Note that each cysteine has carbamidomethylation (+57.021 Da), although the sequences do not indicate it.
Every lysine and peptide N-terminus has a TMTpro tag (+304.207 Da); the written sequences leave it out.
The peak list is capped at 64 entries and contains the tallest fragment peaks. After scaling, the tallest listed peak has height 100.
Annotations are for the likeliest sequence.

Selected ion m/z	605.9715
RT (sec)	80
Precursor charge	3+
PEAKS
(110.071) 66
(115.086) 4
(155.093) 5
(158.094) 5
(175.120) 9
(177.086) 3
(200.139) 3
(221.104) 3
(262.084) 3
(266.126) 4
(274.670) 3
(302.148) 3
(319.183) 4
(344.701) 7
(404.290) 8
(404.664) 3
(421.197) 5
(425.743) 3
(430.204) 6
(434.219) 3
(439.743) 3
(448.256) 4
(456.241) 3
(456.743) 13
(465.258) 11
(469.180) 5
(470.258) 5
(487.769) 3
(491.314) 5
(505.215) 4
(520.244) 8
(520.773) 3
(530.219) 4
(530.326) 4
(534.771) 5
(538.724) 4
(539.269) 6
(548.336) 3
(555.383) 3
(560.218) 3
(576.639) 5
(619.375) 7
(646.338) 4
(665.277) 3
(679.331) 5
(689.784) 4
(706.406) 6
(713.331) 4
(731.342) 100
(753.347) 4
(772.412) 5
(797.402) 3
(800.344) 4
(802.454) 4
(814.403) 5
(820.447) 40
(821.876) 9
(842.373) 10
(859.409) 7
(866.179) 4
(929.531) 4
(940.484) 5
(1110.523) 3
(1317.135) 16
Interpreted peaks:
175.120,y1 +R
520.244,y5
731.342,y7 +PN
859.409,y8 +Q
430.204,y8^2+
404.290,b1 +V
491.314,b2 +S
548.336,b3 +G
619.375,b4 +A
706.406,b5 +S
820.447,b6 +N
158.094,y1-NH3
302.148,y3-NH3
713.331,y7-H2O
842.373,y8-NH3
421.197,y8-H2O^2+
530.326,b3-H2O
940.484,b7-NH3
470.258,b7-H2O^2+
534.771,b8-NH3^2+
266.126,internal HQ
110.071,imm(H)
Proposed sequence: VSGASNHQPNSNSGR
ID confidence: near certain, 99%
PTMs: only the fixed ones | Molecular formula: C66[13C]7H119N25[15N]2O27 | Calculated mass: 1814.8944 Da | Mass error: -1.0 ppm | Bond coverage: 10 of 14 | Measured neutral mass: 1814.893 Da | Order not shown by the fragments: P9-N10, S11-G14

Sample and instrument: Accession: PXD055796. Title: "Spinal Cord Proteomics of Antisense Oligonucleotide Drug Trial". The sample material stems from Homo sapiens. The proteins were cleaved with trypsin. Mass spectrometer: Orbitrap Astral. Fragmentation method: HCD.